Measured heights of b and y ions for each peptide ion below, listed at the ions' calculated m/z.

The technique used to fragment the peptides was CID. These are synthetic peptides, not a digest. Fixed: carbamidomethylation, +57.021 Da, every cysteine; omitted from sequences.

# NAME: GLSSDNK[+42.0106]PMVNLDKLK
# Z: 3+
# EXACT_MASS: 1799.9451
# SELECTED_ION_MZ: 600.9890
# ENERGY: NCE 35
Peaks
1. 258.1448; 2 (b3)
2. 529.3074; 4 (y9^2)
3. 574.2467; 3 (b6)
4. 614.3601; 2 (y10^2)
5. 671.3816; 4 (y11^2)
6. 728.8951; 5 (y12^2)
7. 730.4457; 2 (y6)
8. 772.4111; 24 (y13^2)
9. 815.9271; 100 (y14^2)

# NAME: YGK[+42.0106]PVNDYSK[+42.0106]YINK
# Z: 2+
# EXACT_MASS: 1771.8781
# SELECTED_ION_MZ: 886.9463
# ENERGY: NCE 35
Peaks
1. 261.1557; 2 (y2)
2. 374.2398; 3 (y3)
3. 391.1976; 57 (b3)
4. 488.2504; 1 (b4)
5. 537.3031; 9 (y4)
6. 587.3188; 7 (b5)
7. 691.8512; 13 (y11^2)
8. 701.3617; 4 (b6)
9. 707.4086; 5 (y5)
10. 776.9039; 31 (y12^2)
11. 794.4407; 9 (y6)
12. 805.4147; 2 (y13^2)
13. 816.3887; 6 (b7)
14. 957.5040; 10 (y7)
15. 979.4520; 3 (b8)
16. 1066.4840; 2 (b9)
17. 1072.5310; 10 (y8)
18. 1186.5739; 17 (y9)
19. 1236.5895; 5 (b10)
20. 1285.6423; 3 (y10)
21. 1382.6951; 100 (y11)
22. 1399.6528; 4 (b11)
23. 1512.7369; 6 (b12)
24. 1626.7799; 2 (b13)

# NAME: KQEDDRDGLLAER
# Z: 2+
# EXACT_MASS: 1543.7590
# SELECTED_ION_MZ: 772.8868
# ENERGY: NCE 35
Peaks
1. 304.1616; 1 (y2)
2. 375.1987; 4 (y3)
3. 386.2034; 2 (b3)
4. 387.2112; 2 (y7^2)
5. 465.2618; 18 (y8^2)
6. 488.2827; 7 (y4)
7. 501.2303; 14 (b4)
8. 522.7753; 43 (y9^2)
9. 529.2491; 1 (b9^2)
10. 580.2888; 14 (y10^2)
11. 585.7911; 1 (b10^2)
12. 601.3668; 2 (y5)
13. 616.2573; 22 (b5)
14. 621.3097; 2 (b11^2)
15. 644.8101; 6 (y11^2)
16. 658.3882; 100 (y6)
17. 685.8309; 3 (b12^2)
18. 708.8393; 12 (y12^2)
19. 887.3854; 72 (b7)
20. 929.5163; 19 (y8)
21. 944.4068; 1 (b8)
22. 1044.5432; 13 (y9)
23. 1057.4908; 3 (b9)
24. 1159.5702; 2 (y10)
25. 1170.5750; 4 (b10)
26. 1241.6121; 4 (b11)
27. 1370.6547; 25 (b12)

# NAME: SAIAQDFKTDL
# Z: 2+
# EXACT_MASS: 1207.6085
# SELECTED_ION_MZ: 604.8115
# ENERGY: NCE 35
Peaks
1. 247.1288; 5 (y2)
2. 272.1605; 12 (b3)
3. 343.1976; 10 (b4)
4. 348.1765; 8 (y3)
5. 431.2269; 2 (b8^2)
6. 469.2349; 2 (y8^2)
7. 471.2562; 10 (b5)
8. 476.2715; 14 (y4)
9. 481.7507; 9 (b9^2)
10. 525.7769; 39 (y9^2)
11. 539.2642; 100 (b10^2)
12. 561.2955; 10 (y10^2)
13. 586.2831; 48 (b6)
14. 623.3399; 9 (y5)
15. 733.3515; 10 (b7)
16. 738.3668; 19 (y6)
17. 861.4465; 13 (b8)
18. 866.4254; 18 (y7)
19. 937.4625; 28 (y8)
20. 962.4942; 13 (b9)
21. 1050.5466; 3 (y9)
22. 1077.5211; 10 (b10)

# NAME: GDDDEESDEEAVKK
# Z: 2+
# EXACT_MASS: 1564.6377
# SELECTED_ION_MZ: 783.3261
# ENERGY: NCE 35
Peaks
1. 275.2078; 10 (y2)
2. 288.0826; 3 (b3)
3. 374.2762; 8 (y3)
4. 403.1096; 6 (b4)
5. 445.3133; 15 (y4)
6. 453.2324; 3 (y8^2)
7. 517.7537; 4 (y9^2)
8. 532.1522; 8 (b5)
9. 574.3559; 15 (y5)
10. 582.2750; 17 (y10^2)
11. 639.7885; 57 (y11^2)
12. 661.1948; 12 (b6)
13. 697.3019; 100 (y12^2)
14. 703.3985; 47 (y6)
15. 710.2733; 1 (b13^2)
16. 748.2268; 4 (b7)
17. 754.8154; 5 (y13^2)
18. 818.4254; 22 (y7)
19. 863.2537; 18 (b8)
20. 905.4575; 71 (y8)
21. 992.2963; 7 (b9)
22. 1034.5000; 43 (y9)
23. 1121.3389; 6 (b10)
24. 1163.5426; 16 (y10)
25. 1192.3760; 7 (b11)
26. 1278.5696; 3 (y11)
27. 1291.4445; 18 (b12)
28. 1419.5394; 4 (b13)

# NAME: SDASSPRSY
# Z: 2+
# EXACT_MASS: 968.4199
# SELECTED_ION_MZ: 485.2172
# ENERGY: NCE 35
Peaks
1. 182.0812; 4 (y1)
2. 203.0663; 34 (b2)
3. 269.1132; 4 (y2)
4. 274.1034; 33 (b3)
5. 361.1354; 25 (b4)
6. 384.1878; 13 (y7^2)
7. 394.6803; 5 (b8^2)
8. 425.2143; 3 (y3)
9. 441.7012; 3 (y8^2)
10. 448.1674; 23 (b5)
11. 522.2671; 100 (y4)
12. 609.2991; 75 (y5)
13. 696.3311; 61 (y6)
14. 701.3213; 5 (b7)
15. 767.3682; 49 (y7)
16. 788.3533; 5 (b8)

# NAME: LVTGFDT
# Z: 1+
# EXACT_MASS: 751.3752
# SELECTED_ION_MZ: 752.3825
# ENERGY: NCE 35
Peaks
1. 235.0925; 2 (y2)
2. 314.2074; 7 (b3)
3. 371.2289; 5 (b4)
4. 382.1609; 4 (y3)
5. 439.1823; 6 (y4)
6. 518.2973; 59 (b5)
7. 540.2300; 100 (y5)
8. 633.3243; 88 (b6)
9. 639.2985; 3 (y6)

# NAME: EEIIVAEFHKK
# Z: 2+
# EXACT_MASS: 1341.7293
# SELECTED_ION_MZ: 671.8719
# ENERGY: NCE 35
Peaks
1. 259.0925; 23 (b2)
2. 275.2078; 7 (y2)
3. 372.1765; 27 (b3)
4. 412.2667; 11 (y3)
5. 429.7452; 3 (y7^2)
6. 485.2606; 19 (b4)
7. 486.2873; 19 (y8^2)
8. 542.8293; 39 (y9^2)
9. 559.3351; 27 (y4)
10. 584.3290; 9 (b5)
11. 598.8192; 4 (b10^2)
12. 607.3506; 15 (y10^2)
13. 655.3661; 5 (b6)
14. 688.3777; 29 (y5)
15. 759.4148; 98 (y6)
16. 784.4087; 7 (b7)
17. 858.4832; 100 (y7)
18. 931.4771; 4 (b8)
19. 971.5673; 51 (y8)
20. 1068.5360; 9 (b9)
21. 1084.6514; 11 (y9)
22. 1196.6310; 23 (b10)

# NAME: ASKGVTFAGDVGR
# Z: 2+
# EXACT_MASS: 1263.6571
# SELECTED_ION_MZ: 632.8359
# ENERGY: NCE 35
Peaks
1. 232.1404; 2 (y2)
2. 287.1714; 4 (b3)
3. 331.2088; 34 (y3)
4. 344.1928; 6 (b4)
5. 443.2613; 22 (b5)
6. 446.2358; 3 (y4)
7. 503.2572; 21 (y5)
8. 544.3090; 10 (b6)
9. 545.7800; 6 (b12^2)
10. 553.8013; 61 (y11^2)
11. 574.2944; 26 (y6)
12. 597.3173; 14 (y12^2)
13. 691.3774; 8 (b7)
14. 721.3628; 34 (y7)
15. 762.4145; 10 (b8)
16. 819.4359; 2 (b9)
17. 822.4105; 100 (y8)
18. 921.4789; 17 (y9)
19. 934.4629; 26 (b10)
20. 978.5003; 76 (y10)
21. 1033.5312; 3 (b11)
22. 1090.5527; 1 (b12)
23. 1106.5953; 1 (y11)

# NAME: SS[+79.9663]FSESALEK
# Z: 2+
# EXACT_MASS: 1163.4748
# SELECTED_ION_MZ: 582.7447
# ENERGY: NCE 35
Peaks
1. 255.0377; 18 (b2)
2. 276.1554; 36 (y2)
3. 338.6792; 1 (y6^2)
4. 389.2395; 25 (y3)
5. 402.1061; 13 (b3)
6. 455.7295; 32 (y8^2)
7. 460.2766; 25 (y4)
8. 489.1381; 11 (b4)
9. 539.2286; 14 (y9^2)
10. 547.3086; 79 (y5)
11. 618.1807; 15 (b5)
12. 676.3512; 48 (y6)
13. 705.2127; 2 (b6)
14. 763.3832; 100 (y7)
15. 776.2498; 4 (b7)
16. 889.3339; 5 (b8)
17. 910.4517; 37 (y8)
18. 1018.3765; 15 (b9)
19. 1077.4500; 1 (y9)

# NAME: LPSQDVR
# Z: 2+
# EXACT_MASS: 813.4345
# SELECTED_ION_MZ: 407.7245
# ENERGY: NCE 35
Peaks
1. 175.1190; 2 (y1)
2. 211.1441; 12 (b2)
3. 274.1874; 100 (y2)
4. 298.1761; 1 (b3)
5. 302.6561; 6 (y5^2)
6. 351.1825; 84 (y6^2)
7. 389.2143; 6 (y3)
8. 517.2729; 4 (y4)
9. 541.2617; 85 (b5)
10. 604.3049; 35 (y5)
11. 701.3577; 13 (y6)